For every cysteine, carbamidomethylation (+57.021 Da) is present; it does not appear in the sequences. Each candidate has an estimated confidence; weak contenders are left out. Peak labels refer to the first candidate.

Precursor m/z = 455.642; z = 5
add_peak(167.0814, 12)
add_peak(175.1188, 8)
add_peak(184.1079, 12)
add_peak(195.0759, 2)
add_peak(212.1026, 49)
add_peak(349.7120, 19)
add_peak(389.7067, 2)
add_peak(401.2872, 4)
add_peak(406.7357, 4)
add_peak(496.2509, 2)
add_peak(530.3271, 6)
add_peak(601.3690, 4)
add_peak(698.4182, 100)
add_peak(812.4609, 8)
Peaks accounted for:
y1 +R	175.1188
y3 +LL	401.2872
y4 +E	530.3271
y5 +A	601.3690
y6 +P	698.4182
y6^2+	349.7120
y7 +N	812.4609
y7^2+	406.7357
b8-NH3^2+	496.2509
internal NP-CO	184.1079
internal NP	212.1026
Putative IDs:
* [Gln->pyro-Glu]-QALEQWLREIPDNPAELLR (highly likely)
Modifications: cyclisation to pyroglutamate on the N-terminus | Elemental formula: C102H160N28O31 | Bonds covered: 6 of 18 | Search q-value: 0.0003 | Protein: VWFA domain-containing protein (PP_2028, Q88LA7) | Residues: 539-557 | Precursor neutral mass: 2273.174 Da

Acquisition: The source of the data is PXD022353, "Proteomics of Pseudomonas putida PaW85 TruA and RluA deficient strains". The sample under study is from Pseudomonas putida KT2440. The sample: strain: PaW85 (KT2440 isogenic); material: whole cells; genotype: wild type; medium: M9 glucose + casamino acids; time: mid-log phase. The peptides result from digestion with trypsin. Analysis was carried out on LTQ Orbitrap XL.